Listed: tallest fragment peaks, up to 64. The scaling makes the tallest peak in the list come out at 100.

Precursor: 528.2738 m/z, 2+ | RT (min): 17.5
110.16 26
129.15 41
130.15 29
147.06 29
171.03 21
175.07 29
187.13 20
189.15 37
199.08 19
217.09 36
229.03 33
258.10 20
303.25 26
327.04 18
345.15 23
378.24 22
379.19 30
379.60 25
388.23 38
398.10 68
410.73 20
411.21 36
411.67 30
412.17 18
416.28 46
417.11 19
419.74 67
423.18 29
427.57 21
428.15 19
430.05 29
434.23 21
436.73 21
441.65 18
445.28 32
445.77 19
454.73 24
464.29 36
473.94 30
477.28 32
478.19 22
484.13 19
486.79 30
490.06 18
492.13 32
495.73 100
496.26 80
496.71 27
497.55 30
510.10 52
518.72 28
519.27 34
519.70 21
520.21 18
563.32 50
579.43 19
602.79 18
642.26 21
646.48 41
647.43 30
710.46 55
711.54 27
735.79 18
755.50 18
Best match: TDQM[Oxidation]FLRK at M+1 (confidence 99%)
Elemental formula: C45H75N13O14S
Calculated monoisotopic mass: 1053.5277 Da
From protein: Protein phosphatase 1F (PPM1F, P49593)
Residues: 238-245
Stretches of unproven order: none
Labelled peaks: y_1-H2O = 129.15 | y_1 = 147.06 | a_2 = 189.15 | b_2-H2O = 199.08 | b_2 = 217.09 | y_2 = 303.25 | b_3-H2O = 327.04 | b_3 = 345.15 | y_3 = 416.28 | y_6²⁺ = 419.74 | y_7²⁺ = 477.28 | b_4 = 492.13 | p-H2O²⁺ = 518.72 | y_4 = 563.32 | y_5 = 710.46 | y_5 M+1 = 711.54

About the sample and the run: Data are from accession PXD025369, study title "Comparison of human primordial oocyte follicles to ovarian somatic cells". organism=Homo sapiens. Sample details: clinical group: ovarian surgery patients. For digestion, trypsin was used. Tandem mass spectra were obtained on Orbitrap Eclipse by means of HCD fragmentation. Fragment masses are of low resolution, good to about 0.5 m/z.